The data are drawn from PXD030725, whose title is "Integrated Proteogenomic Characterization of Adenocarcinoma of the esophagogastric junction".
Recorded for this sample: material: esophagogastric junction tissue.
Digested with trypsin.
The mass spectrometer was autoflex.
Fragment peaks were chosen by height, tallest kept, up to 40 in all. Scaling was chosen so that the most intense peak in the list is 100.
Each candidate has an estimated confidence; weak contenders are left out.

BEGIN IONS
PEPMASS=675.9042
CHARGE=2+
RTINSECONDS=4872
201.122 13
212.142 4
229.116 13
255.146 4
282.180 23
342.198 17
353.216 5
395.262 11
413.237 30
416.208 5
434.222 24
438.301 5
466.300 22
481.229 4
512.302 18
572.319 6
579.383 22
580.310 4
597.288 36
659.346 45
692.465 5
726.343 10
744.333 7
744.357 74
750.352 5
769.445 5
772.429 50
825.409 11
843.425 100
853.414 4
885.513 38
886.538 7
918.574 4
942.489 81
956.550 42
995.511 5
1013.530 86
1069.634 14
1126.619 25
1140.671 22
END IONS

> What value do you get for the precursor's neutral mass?
Applying (m/z − 1.00728) × 2 yields 1349.794 Da.

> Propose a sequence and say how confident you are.
PLALALISVSNPR
Probability correct: 99%

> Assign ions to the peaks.
572.319 → y5
659.346 → y6
772.429 → y7
885.513 → y8
956.550 → y9
1069.634 → y10
1140.671 → y11
282.180 → b3
395.262 → b4
466.300 → b5
579.383 → b6
692.465 → b7
255.146 → y2-NH3